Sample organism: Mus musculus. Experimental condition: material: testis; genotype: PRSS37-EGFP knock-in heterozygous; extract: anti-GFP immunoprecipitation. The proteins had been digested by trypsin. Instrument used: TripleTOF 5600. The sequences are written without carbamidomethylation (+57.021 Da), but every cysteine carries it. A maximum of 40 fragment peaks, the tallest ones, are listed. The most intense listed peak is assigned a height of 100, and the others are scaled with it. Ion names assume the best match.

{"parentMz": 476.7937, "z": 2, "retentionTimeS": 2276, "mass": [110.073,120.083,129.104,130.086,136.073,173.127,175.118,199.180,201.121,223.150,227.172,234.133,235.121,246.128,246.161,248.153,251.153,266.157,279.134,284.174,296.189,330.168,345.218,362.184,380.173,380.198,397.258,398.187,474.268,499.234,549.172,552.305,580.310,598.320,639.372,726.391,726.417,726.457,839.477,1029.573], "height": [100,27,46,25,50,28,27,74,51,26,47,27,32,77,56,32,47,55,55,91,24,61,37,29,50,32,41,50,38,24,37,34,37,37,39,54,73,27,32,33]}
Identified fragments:
ion	m/z
y2	284.174
y3	397.258
y5	639.372
y6	726.417
b2	227.172
y1-H2O	129.104
y1-NH3	130.086
a2	199.180
internal SLE	330.168
imm. H	110.073
Putative peptide: LLSLELHK
Est. probability: 95%
Molecular formula: C44H77N11O12
Monoisotopic mass: 951.5753 Da
Mass error: -2.6 ppm
Matched intensity: 34%
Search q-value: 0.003
From protein: Dynein regulatory complex protein 10 (Iqcd, Q9D3V1)
Position in protein: 128-135
Order not fixed by the main ion series: L4-E5, H7-K8